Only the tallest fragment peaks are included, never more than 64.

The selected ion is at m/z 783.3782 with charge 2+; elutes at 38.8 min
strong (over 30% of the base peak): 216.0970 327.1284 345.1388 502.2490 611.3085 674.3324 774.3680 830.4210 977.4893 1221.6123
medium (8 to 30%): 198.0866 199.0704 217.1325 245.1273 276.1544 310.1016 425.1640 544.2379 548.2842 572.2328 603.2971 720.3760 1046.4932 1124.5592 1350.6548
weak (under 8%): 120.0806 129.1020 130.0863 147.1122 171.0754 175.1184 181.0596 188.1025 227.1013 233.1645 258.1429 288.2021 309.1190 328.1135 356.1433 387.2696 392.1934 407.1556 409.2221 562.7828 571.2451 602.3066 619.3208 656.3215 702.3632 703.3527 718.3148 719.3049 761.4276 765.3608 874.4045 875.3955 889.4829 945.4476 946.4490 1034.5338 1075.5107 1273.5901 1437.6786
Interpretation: QSEPFFK(fo)ATPEEK (90%)
Mods: formylation on K7
Formula: C71H104N16O24
Error: +0.6 ppm
Intensity explained: 88%
Backbone bonds with an ion: 11 of 12
Protein: Glucose-6-phosphate 1-dehydrogenase (G6PD, P11413)
Residues: 83-95
Protein's organism: Homo sapiens
Observed mass: 1564.742 Da
Order not fixed by the main ion series: P10-E11
Matched peaks: 1221.6123 (y10), 502.2490 (y4), 774.3680 (prec-H2O++), 611.3085 (y10++), 830.4210 (y7), 977.4893 (y8), 674.3324 (y6), 327.1284 (b3-H2O), 216.0970 (b2), 345.1388 (b3), 603.2971 (y5), 198.0866 (b2-H2O), 217.1325 (int(PF-CO)), 276.1544 (y2), 572.2328 (b5-NH3), 425.1640 (b4-NH3), 1124.5592 (y9), 1350.6548 (y11), 199.0704 (b2-NH3), 548.2842 (int(PFFK(fo))), 1046.4932 (b9-H2O), 245.1273 (int(PF)), 227.1013 (int(EP)), 120.0806 (immonium F), 147.1122 (y1), 719.3049 (b6-NH3), 258.1429 (y2-H2O), 875.3955 (b7-NH3), 129.1020 (y1-H2O), 188.1025 (a2), 619.3208 (int(PFFK(fo)A)), 874.4045 (b7-H2O), 1437.6786 (y12), 392.1934 (int(PFF)), 656.3215 (y6-H2O), 356.1433 (int(PEE)), 130.0863 (y1-NH3), 562.7828 (y9++), 602.3066 (y10-H2O++), 571.2451 (b5-H2O), 945.4476 (b8-H2O), 328.1135 (b3-NH3), 718.3148 (b6-H2O)

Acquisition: The sample comes from Homo sapiens. Cleaved with trypsin. MS/MS on Q Exactive, fragmentation by HCD.